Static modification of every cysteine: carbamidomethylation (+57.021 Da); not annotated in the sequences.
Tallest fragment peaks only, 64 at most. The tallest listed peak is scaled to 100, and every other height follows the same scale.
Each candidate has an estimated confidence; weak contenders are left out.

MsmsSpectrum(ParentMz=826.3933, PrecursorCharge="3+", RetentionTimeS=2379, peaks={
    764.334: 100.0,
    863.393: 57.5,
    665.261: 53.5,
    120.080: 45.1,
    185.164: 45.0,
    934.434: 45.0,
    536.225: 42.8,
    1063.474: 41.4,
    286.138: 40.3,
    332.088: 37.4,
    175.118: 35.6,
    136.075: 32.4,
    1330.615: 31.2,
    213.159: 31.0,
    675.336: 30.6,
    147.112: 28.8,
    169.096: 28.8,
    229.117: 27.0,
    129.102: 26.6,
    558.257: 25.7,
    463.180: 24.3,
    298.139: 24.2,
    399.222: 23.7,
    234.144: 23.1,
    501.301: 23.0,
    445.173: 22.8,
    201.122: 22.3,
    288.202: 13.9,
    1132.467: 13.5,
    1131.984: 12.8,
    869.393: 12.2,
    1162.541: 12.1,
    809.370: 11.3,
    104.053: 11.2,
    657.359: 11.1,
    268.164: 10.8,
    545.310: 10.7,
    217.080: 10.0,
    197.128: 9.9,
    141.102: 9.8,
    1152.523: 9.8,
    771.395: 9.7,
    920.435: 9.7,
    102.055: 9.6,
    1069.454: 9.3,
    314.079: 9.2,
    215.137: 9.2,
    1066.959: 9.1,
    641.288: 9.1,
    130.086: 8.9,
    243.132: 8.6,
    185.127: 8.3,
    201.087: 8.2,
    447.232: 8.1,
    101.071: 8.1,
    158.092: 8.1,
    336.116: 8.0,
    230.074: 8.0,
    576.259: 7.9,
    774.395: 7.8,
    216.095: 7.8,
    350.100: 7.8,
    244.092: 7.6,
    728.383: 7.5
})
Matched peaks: 764.334 y6, 863.393 y7, 665.261 y5, 934.434 y8, 536.225 y4, 1063.474 y9, 175.118 y1, 1330.615 y12, 399.222 int(VEAV), 1162.541 y10, 268.164 int(PAV), 102.055 immonium E, 158.092 y1-NH3
Candidate: CSTLLVVGDN[Deamidated]SPAVEAVVECNSR [90%]
Precursor error: +0.3 ppm | Explained intensity: 36% | Protein's organism: Homo sapiens | Observed mass: 2476.158 Da

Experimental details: Taxon: Homo sapiens. Proteolysis was carried out with trypsin. Fragmentation was done with HCD.